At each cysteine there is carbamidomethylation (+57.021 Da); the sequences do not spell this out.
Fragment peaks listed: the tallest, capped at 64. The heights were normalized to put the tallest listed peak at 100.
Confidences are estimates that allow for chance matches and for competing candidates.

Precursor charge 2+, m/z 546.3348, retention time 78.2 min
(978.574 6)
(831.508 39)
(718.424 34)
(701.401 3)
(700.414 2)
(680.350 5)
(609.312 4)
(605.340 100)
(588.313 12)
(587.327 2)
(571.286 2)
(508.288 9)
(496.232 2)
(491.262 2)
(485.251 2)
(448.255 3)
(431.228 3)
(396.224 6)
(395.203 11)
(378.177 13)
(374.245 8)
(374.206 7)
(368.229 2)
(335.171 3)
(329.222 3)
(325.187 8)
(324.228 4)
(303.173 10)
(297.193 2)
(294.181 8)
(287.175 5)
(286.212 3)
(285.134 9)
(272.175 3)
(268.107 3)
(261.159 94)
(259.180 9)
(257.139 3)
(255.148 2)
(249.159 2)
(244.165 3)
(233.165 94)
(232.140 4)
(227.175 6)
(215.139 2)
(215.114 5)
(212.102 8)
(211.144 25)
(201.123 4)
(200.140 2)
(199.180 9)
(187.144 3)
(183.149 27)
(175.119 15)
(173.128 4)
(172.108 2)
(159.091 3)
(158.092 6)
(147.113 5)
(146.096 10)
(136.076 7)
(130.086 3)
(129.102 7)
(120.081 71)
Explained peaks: y1 175.119, y2 232.140, y3 395.203, y4 508.288, y5 605.340, y5^2 303.173, y6 718.424, y7 831.508, y8 978.574, b2 261.159, b3 374.245, y1-NH3 158.092, y2-NH3 215.114, y3-NH3 378.177, y4-NH3 491.262, y5-NH3 588.313, y6-NH3 701.401, a2 233.165, internal LP-CO 183.149, internal IL-CO 199.180, internal LP 211.144, internal IL 227.175, internal ILP 324.228, internal PLY 374.206, internal PLYG 431.228, Imm-F 120.081, Imm-Y 136.076
Hits:
  LFILPLYGR (near certain, 99%)
Chemical formula: C55H86N12O11
Calculated monoisotopic mass: 1090.6539 Da
Intensity explained: 81%
Backbone bonds with an ion: 8 of 8
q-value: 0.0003
Species: Treponema denticola
Order not fixed by the main ion series: none

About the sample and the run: Source organism: Treponema denticola ATCC 35405. Experimental condition: strain: ATCC 35405. Protein cleavage by trypsin. Instrument of acquisition: Q Exactive.